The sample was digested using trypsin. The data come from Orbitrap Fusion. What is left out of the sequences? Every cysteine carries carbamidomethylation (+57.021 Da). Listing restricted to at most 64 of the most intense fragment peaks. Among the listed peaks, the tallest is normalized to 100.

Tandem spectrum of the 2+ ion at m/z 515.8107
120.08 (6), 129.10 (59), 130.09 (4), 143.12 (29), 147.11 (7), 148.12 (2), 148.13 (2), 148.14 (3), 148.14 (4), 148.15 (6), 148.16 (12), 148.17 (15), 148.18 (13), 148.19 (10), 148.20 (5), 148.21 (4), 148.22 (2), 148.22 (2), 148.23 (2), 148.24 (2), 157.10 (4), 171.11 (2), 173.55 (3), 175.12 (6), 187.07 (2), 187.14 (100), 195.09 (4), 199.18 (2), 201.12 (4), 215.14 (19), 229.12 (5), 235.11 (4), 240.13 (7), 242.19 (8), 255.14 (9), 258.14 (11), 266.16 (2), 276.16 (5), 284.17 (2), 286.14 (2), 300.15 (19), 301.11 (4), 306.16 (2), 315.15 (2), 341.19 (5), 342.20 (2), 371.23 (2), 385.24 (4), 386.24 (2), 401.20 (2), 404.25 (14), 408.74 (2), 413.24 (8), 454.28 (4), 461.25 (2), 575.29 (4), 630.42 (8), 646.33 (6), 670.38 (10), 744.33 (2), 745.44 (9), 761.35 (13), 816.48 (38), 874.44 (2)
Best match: TLADIIKEK (99%)
PTMs: none
Molecular formula: C46H83N11O15
Calculated mass: 1029.6070 Da
Precursor mass error: -0.2 ppm
Backbone bonds with an ion: 6 of 8
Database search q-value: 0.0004
What each peak is: 129.10 [y1-H2O], 130.09 [y1-NH3], 147.11 [y1], 187.14 [a2], 215.14 [b2], 258.14 [y2-H2O], 276.16 [y2], 300.15 [internal LAD], 342.20 [internal DII], 371.23 [internal IKE], 386.24 [y3-H2O], 401.20 [b4], 404.25 [y3], 408.74 [y7++], 413.24 [internal LADI], 630.42 [y5], 745.44 [y6], 816.48 [y7]